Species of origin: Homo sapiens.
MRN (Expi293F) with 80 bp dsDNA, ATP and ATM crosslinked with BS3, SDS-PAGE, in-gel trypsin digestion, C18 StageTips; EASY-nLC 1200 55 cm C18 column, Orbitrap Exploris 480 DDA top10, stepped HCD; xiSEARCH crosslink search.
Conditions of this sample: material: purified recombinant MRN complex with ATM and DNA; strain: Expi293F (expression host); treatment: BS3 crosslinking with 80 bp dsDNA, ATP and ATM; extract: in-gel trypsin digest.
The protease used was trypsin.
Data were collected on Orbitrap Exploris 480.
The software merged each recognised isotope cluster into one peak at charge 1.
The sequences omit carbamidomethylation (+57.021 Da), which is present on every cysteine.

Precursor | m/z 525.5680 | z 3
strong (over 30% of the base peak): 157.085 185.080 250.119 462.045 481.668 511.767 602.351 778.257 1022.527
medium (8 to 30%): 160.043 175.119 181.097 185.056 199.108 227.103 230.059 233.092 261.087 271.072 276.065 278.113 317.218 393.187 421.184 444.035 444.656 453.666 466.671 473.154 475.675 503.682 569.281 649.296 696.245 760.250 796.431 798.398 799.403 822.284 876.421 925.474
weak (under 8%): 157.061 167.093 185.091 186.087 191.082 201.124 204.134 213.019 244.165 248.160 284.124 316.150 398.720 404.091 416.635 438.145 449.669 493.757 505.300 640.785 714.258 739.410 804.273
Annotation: 317.218 -> y3 +GLK | 505.300 -> y5 +ST | 602.351 -> y6 +P | 739.410 -> y7 +H | 796.431 -> y8 +G | 398.720 -> y8(2+) | 925.474 -> y9 +Q[Deamidated] | 1022.527 -> y10 +P | 511.767 -> y10(2+) | 569.281 -> y11(2+) +D | 649.296 -> y12(2+) +C | 278.113 -> b2 +NY | 438.145 -> b3 +C | 201.124 -> y4-NH3(2+) | 640.785 -> y12-NH3(2+) | 261.087 -> b2-NH3 | 250.119 -> a2 | 185.091 -> internal-PS | 199.108 -> internal-PQ[Deamidated]-CO | 227.103 -> internal-PQ[Deamidated] | 276.065 -> internal-CD | 284.124 -> internal-PQ[Deamidated]G | 421.184 -> internal-PQ[Deamidated]GH
Suggested sequence: NYCDPQ[Deamidated]GHPSTGLK
Confidence: confident
Modifications: deamidation on Q6; Chemical formula: C66H99N19O24S; Theoretical neutral mass: 1573.6831 Da; Precursor error: -0.6 ppm; Bonds covered: 9 of 13; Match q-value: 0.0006; From protein: Nibrin (NBN, O60934); Location: 321-334; Observed mass: 1573.682 Da